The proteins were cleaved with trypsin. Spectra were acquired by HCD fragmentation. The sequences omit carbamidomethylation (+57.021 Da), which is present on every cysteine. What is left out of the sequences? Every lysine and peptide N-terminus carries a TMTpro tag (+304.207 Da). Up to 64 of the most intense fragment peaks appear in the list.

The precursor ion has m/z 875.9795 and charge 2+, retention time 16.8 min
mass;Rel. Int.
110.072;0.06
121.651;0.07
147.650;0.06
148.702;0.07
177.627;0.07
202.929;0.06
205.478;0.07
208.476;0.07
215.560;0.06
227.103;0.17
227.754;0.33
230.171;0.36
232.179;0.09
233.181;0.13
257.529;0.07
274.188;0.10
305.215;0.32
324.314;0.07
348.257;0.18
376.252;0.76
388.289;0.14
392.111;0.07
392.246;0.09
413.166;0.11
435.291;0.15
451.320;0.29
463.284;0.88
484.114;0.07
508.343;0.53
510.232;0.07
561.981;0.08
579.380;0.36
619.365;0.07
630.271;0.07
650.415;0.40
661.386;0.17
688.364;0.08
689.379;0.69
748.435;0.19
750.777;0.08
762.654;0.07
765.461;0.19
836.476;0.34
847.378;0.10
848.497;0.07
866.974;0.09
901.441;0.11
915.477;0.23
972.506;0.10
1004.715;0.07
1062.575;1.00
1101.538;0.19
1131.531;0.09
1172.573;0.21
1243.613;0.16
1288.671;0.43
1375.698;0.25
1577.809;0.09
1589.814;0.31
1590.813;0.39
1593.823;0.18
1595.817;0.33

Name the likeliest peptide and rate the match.
ASPEPEGEAAGK (prob. 0.99)

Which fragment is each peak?
int PE at 227.103 | whole tag at 305.215 | a1 at 348.257 | b1 at 376.252 | int EPEG at 413.166 | a2 at 435.291 | y1 at 451.320 | b2 at 463.284 | y2 at 508.343 | y3 at 579.380 | y4 at 650.415 | a4 at 661.386 | b4 at 689.379 | y6 at 836.476 | p-H2O++ at 866.974 | b6 at 915.477 | y8 at 1062.575 | b8 at 1101.538 | b9 at 1172.573 | b10 at 1243.613 | y10 at 1288.671 | y11 at 1375.698

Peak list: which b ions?
b1, b2, b4, b6, b8, b9 and b10.

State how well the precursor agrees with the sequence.
Theory gives m/z 875.9770; the error is then +2.9 ppm.

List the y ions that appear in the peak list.
y1, y2, y3, y4, y6, y8, y10 and y11.

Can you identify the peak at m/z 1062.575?
For m/z 1062.575, the assignment is y8: the last 8 residues (PEGEAAGK), charge 1+.